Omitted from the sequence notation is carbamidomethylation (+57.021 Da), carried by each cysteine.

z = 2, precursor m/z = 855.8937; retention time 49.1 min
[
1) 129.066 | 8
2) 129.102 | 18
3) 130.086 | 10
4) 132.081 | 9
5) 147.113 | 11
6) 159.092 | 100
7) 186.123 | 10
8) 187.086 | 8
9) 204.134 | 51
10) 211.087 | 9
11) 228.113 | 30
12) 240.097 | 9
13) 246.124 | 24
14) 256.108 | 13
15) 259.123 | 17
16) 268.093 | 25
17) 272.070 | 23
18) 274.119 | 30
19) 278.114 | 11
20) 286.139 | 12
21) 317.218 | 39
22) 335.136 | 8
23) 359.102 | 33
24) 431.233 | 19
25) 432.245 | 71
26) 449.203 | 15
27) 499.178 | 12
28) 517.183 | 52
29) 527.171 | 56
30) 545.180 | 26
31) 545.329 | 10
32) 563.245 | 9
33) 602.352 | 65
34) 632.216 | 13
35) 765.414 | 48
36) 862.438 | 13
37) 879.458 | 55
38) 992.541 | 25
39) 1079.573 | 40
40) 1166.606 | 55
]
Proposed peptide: (pyro)-QCSWSSLNYGIDLGK (0.99)
Modifications: cyclisation to pyroglutamate on the N-terminus
Error: +0.5 ppm
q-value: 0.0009
Taxon: Mus musculus
Neutral mass: 1709.773 Da
Residues the ladder does not order: Q1-C2
Peaks accounted for: 147.113 = y1, 204.134 = y2, 317.218 = y3, 432.245 = y4, 545.329 = y5, 602.352 = y6, 765.414 = y7, 879.458 = y8, 992.541 = y9, 1079.573 = y10, 1166.606 = y11, 272.070 = b2, 359.102 = b3, 545.180 = b4, 632.216 = b5, 129.102 = y1-H2O, 130.086 = y1-NH3, 186.123 = y2-H2O, 862.438 = y8-NH3, 527.171 = b4-H2O, 517.183 = a4, 246.124 = SW-CO internal, 256.108 = SW-H2O internal, 274.119 = SW internal, 278.114 = NY internal, 286.139 = GID internal, 335.136 = NYG internal, 449.203 = YGID internal, 159.092 = immonium W

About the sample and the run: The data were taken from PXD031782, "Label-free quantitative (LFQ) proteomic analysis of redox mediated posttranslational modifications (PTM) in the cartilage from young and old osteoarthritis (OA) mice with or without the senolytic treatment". Species of origin: Mus musculus. The study asks whether intra-articular senolytic treatment (UBX0101, a p53/MDM2 interaction inhibitor) changes oxidative post-translational modifications (advanced glycation and lipoxidation end products) and protein abundance in knee joint cartilage of young and aged mice with surgically induced osteoarthritis. Young (10 week) and aged (19 month) male mice received anterior cruciate ligament transection and then vehicle or UBX0101 injections, and cartilage proteins were analysed by label-free proteomics. Experimental condition: strain: C57BL/6; material: knee joint cartilage; health: osteoarthritis (anterior cruciate ligament transection). Proteins were digested with trypsin. MS/MS acquired on Q Exactive HF.